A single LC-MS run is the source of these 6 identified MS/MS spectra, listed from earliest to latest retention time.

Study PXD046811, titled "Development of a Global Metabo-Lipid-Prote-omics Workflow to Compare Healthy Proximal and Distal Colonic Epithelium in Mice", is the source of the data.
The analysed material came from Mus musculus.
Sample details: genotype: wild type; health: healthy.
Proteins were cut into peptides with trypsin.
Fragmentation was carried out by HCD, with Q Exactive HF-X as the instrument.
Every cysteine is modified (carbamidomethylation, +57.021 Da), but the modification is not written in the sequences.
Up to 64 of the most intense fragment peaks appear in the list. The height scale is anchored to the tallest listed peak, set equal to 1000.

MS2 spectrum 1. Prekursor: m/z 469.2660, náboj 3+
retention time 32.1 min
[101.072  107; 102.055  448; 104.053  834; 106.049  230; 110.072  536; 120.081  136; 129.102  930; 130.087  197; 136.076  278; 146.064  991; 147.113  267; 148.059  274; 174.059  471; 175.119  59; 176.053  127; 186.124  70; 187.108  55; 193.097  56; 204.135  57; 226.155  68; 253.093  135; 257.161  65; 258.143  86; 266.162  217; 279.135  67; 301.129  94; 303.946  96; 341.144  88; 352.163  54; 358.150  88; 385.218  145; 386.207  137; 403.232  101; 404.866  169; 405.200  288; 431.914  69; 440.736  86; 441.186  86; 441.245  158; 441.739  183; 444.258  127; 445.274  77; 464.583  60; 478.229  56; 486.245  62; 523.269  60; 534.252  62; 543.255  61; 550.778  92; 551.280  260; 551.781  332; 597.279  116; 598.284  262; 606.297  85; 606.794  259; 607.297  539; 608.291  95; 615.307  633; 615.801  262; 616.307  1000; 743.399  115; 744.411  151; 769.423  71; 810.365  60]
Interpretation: KGPEPKPEVPATR - 90%
Annotated peaks:
[101.072  107 = none; 102.055  448 = imm E; 104.053  834 = none; 106.049  230 = none; 110.072  536 = none; 120.081  136 = none; 129.102  930 = none; 130.087  197 = none; 136.076  278 = none; 146.064  991 = none; 147.113  267 = none; 148.059  274 = none; 174.059  471 = none; 175.119  59 = y1; 176.053  127 = none; 186.124  70 = b2; 187.108  55 = none; 193.097  56 = none; 204.135  57 = none; 226.155  68 = none; 253.093  135 = none; 257.161  65 = none; 258.143  86 = none; 266.162  217 = none; 279.135  67 = none; 301.129  94 = none; 303.946  96 = none; 341.144  88 = none; 352.163  54 = none; 358.150  88 = none; 385.218  145 = y7^2; 386.207  137 = none; 403.232  101 = none; 404.866  169 = none; 405.200  288 = none; 431.914  69 = none; 440.736  86 = none; 441.186  86 = none; 441.245  158 = none; 441.739  183 = none; 444.258  127 = y4; 445.274  77 = none; 464.583  60 = none; 478.229  56 = none; 486.245  62 = none; 523.269  60 = none; 534.252  62 = none; 543.255  61 = none; 550.778  92 = none; 551.280  260 = none; 551.781  332 = none; 597.279  116 = none; 598.284  262 = none; 606.297  85 = none; 606.794  259 = none; 607.297  539 = none; 608.291  95 = none; 615.307  633 = none; 615.801  262 = none; 616.307  1000 = none; 743.399  115 = none; 744.411  151 = none; 769.423  71 = y7; 810.365  60 = none]

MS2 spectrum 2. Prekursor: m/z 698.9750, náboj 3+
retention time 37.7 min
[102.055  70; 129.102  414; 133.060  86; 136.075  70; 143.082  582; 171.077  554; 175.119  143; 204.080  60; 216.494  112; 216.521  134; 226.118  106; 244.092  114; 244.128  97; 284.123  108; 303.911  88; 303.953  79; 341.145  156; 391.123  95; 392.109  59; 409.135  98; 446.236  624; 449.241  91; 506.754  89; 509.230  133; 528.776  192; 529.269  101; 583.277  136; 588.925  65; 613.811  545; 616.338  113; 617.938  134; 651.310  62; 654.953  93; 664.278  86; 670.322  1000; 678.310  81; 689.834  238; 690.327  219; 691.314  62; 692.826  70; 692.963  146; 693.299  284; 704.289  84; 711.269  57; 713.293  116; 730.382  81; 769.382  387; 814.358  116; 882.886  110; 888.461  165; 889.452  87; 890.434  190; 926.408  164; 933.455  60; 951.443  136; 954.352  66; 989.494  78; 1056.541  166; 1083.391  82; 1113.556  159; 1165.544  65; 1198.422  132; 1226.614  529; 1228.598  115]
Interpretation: DQSHNENEEDKVSSSSFR - 90%
Annotated peaks:
[102.055  70 = imm E; 129.102  414 = none; 133.060  86 = none; 136.075  70 = none; 143.082  582 = none; 171.077  554 = none; 175.119  143 = y1; 204.080  60 = none; 216.494  112 = none; 216.521  134 = none; 226.118  106 = none; 244.092  114 = b2; 244.128  97 = none; 284.123  108 = none; 303.911  88 = none; 303.953  79 = none; 341.145  156 = none; 391.123  95 = none; 392.109  59 = none; 409.135  98 = none; 446.236  624 = none; 449.241  91 = y8^2; 506.754  89 = y9^2; 509.230  133 = none; 528.776  192 = none; 529.269  101 = none; 583.277  136 = y5; 588.925  65 = y15^3; 613.811  545 = none; 616.338  113 = none; 617.938  134 = y16^3; 651.310  62 = none; 654.953  93 = none; 664.278  86 = none; 670.322  1000 = y6; 678.310  81 = none; 689.834  238 = none; 690.327  219 = none; 691.314  62 = none; 692.826  70 = y12^2; 692.963  146 = precursor-H2O^3; 693.299  284 = precursor-NH3^3; 704.289  84 = b12-H2O^2; 711.269  57 = b6; 713.293  116 = b12^2; 730.382  81 = none; 769.382  387 = y7; 814.358  116 = y14^2; 882.886  110 = y15^2; 888.461  165 = none; 889.452  87 = none; 890.434  190 = none; 926.408  164 = y16^2; 933.455  60 = none; 951.443  136 = none; 954.352  66 = b8; 989.494  78 = none; 1056.541  166 = none; 1083.391  82 = b9; 1113.556  159 = none; 1165.544  65 = none; 1198.422  132 = b10; 1226.614  529 = none; 1228.598  115 = none]

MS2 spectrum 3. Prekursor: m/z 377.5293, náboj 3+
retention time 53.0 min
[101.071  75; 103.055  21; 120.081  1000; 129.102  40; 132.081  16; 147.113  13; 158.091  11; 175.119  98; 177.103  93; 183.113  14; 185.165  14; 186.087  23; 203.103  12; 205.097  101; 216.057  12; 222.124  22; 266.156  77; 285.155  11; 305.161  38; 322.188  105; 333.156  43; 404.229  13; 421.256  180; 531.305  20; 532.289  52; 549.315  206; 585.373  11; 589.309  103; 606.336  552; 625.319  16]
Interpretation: TEFKLDSYK - 90%
Annotated peaks:
[101.071  75 = none; 103.055  21 = none; 120.081  1000 = imm F; 129.102  40 = y1-H2O; 132.081  16 = none; 147.113  13 = y1; 158.091  11 = none; 175.119  98 = none; 177.103  93 = none; 183.113  14 = none; 185.165  14 = none; 186.087  23 = none; 203.103  12 = a2; 205.097  101 = none; 216.057  12 = none; 222.124  22 = none; 266.156  77 = none; 285.155  11 = none; 305.161  38 = none; 322.188  105 = none; 333.156  43 = none; 404.229  13 = none; 421.256  180 = none; 531.305  20 = none; 532.289  52 = none; 549.315  206 = none; 585.373  11 = none; 589.309  103 = none; 606.336  552 = none; 625.319  16 = y5]

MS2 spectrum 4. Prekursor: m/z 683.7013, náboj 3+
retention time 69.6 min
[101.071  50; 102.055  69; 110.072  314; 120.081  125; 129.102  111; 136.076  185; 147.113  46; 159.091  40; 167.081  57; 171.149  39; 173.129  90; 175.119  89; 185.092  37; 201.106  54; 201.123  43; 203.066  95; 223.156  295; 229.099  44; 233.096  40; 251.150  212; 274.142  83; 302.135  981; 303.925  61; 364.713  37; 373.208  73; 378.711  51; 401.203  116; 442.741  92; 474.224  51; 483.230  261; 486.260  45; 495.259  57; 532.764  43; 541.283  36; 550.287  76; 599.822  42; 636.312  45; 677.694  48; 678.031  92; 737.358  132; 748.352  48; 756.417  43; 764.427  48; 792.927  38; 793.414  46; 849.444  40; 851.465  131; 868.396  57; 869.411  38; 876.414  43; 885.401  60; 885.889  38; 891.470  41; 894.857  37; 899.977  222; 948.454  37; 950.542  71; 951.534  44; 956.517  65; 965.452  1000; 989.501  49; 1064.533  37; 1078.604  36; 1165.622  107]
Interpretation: HITLGPHQSQVSTEVIFR - 99%
Annotated peaks:
[101.071  50 = imm Q; 102.055  69 = imm E; 110.072  314 = imm H; 120.081  125 = imm F; 129.102  111 = none; 136.076  185 = none; 147.113  46 = none; 159.091  40 = none; 167.081  57 = none; 171.149  39 = none; 173.129  90 = none; 175.119  89 = y1; 185.092  37 = none; 201.106  54 = none; 201.123  43 = none; 203.066  95 = none; 223.156  295 = a2; 229.099  44 = none; 233.096  40 = none; 251.150  212 = b2; 274.142  83 = none; 302.135  981 = none; 303.925  61 = none; 364.713  37 = none; 373.208  73 = none; 378.711  51 = b7^2; 401.203  116 = none; 442.741  92 = b8^2; 474.224  51 = none; 483.230  261 = none; 486.260  45 = b9^2; 495.259  57 = none; 532.764  43 = none; 541.283  36 = b10-H2O^2; 550.287  76 = b10^2; 599.822  42 = b11^2; 636.312  45 = none; 677.694  48 = precursor-H2O^3; 678.031  92 = precursor-NH3^3; 737.358  132 = none; 748.352  48 = none; 756.417  43 = b7; 764.427  48 = y6; 792.927  38 = none; 793.414  46 = none; 849.444  40 = y15^2; 851.465  131 = y7; 868.396  57 = none; 869.411  38 = none; 876.414  43 = none; 885.401  60 = none; 885.889  38 = none; 891.470  41 = y16-NH3^2; 894.857  37 = none; 899.977  222 = y16^2; 948.454  37 = none; 950.542  71 = y8; 951.534  44 = none; 956.517  65 = y17^2; 965.452  1000 = none; 989.501  49 = none; 1064.533  37 = none; 1078.604  36 = none; 1165.622  107 = y10]
Another precursor seems to contribute: SDVVPMTAENFR (2+, m/z 683.33): 203.066: b2; 302.135: b3; 401.203: b4; 636.312: y5; 737.358: y6; 868.396: y7; 965.452: y8

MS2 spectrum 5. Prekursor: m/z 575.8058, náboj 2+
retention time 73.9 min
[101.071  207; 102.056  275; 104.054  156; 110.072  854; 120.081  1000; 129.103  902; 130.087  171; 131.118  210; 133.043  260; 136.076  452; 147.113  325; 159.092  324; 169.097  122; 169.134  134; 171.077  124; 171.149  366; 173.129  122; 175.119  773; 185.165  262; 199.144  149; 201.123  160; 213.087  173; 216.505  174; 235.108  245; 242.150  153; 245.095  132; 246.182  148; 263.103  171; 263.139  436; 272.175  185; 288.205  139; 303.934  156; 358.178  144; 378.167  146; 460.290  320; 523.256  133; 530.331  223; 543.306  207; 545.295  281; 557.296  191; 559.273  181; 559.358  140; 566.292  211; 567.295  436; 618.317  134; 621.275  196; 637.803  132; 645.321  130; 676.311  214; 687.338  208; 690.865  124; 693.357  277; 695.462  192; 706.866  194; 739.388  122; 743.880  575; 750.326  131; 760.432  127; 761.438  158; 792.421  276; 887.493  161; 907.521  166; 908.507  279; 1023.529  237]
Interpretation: RAMFDEILR - 99%
Annotated peaks:
[101.071  207 = none; 102.056  275 = imm E; 104.054  156 = imm M; 110.072  854 = none; 120.081  1000 = imm F; 129.103  902 = none; 130.087  171 = none; 131.118  210 = none; 133.043  260 = none; 136.076  452 = none; 147.113  325 = none; 159.092  324 = none; 169.097  122 = none; 169.134  134 = none; 171.077  124 = none; 171.149  366 = none; 173.129  122 = none; 175.119  773 = y1; 185.165  262 = none; 199.144  149 = none; 201.123  160 = none; 213.087  173 = none; 216.505  174 = none; 235.108  245 = none; 242.150  153 = none; 245.095  132 = none; 246.182  148 = none; 263.103  171 = none; 263.139  436 = none; 272.175  185 = none; 288.205  139 = y2; 303.934  156 = none; 358.178  144 = none; 378.167  146 = none; 460.290  320 = none; 523.256  133 = none; 530.331  223 = y4; 543.306  207 = none; 545.295  281 = none; 557.296  191 = none; 559.273  181 = none; 559.358  140 = none; 566.292  211 = none; 567.295  436 = precursor-NH3^2; 618.317  134 = none; 621.275  196 = none; 637.803  132 = none; 645.321  130 = none; 676.311  214 = none; 687.338  208 = none; 690.865  124 = none; 693.357  277 = none; 695.462  192 = none; 706.866  194 = none; 739.388  122 = none; 743.880  575 = none; 750.326  131 = b6; 760.432  127 = none; 761.438  158 = none; 792.421  276 = y6; 887.493  161 = none; 907.521  166 = none; 908.507  279 = none; 1023.529  237 = none]

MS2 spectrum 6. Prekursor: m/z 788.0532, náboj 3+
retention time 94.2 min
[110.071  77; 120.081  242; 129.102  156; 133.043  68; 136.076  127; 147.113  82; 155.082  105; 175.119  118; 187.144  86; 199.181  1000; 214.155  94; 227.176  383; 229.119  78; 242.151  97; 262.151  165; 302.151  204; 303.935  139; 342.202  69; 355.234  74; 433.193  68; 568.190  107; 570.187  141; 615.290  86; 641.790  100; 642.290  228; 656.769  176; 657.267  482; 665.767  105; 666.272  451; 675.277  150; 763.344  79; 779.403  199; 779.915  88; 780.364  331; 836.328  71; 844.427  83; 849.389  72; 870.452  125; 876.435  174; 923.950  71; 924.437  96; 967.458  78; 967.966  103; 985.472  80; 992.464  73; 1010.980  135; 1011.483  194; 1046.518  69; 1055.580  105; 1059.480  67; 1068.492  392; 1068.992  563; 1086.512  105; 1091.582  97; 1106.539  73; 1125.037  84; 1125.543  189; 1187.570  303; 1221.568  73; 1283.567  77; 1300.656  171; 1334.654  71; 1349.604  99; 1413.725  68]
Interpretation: ILDSSCCLLITTDAFYRGEK - 99%
Annotated peaks:
[110.071  77 = none; 120.081  242 = imm F; 129.102  156 = y1-H2O; 133.043  68 = imm C(cam); 136.076  127 = imm Y; 147.113  82 = y1; 155.082  105 = none; 175.119  118 = none; 187.144  86 = none; 199.181  1000 = a2; 214.155  94 = none; 227.176  383 = b2; 229.119  78 = none; 242.151  97 = none; 262.151  165 = none; 302.151  204 = none; 303.935  139 = none; 342.202  69 = b3; 355.234  74 = none; 433.193  68 = none; 568.190  107 = none; 570.187  141 = none; 615.290  86 = none; 641.790  100 = none; 642.290  228 = none; 656.769  176 = none; 657.267  482 = none; 665.767  105 = none; 666.272  451 = none; 675.277  150 = none; 763.344  79 = none; 779.403  199 = none; 779.915  88 = none; 780.364  331 = none; 836.328  71 = b7; 844.427  83 = none; 849.389  72 = none; 870.452  125 = y7; 876.435  174 = none; 923.950  71 = y15^2; 924.437  96 = none; 967.458  78 = y16^2; 967.966  103 = y16^2 13C; 985.472  80 = y8; 992.464  73 = none; 1010.980  135 = y17^2; 1011.483  194 = y17^2 13C; 1046.518  69 = none; 1055.580  105 = none; 1059.480  67 = y18-H2O^2; 1068.492  392 = y18^2; 1068.992  563 = y18^2 13C; 1086.512  105 = y9; 1091.582  97 = none; 1106.539  73 = none; 1125.037  84 = y19^2; 1125.543  189 = y19^2 13C; 1187.570  303 = y10; 1221.568  73 = none; 1283.567  77 = none; 1300.656  171 = y11; 1334.654  71 = none; 1349.604  99 = none; 1413.725  68 = y12]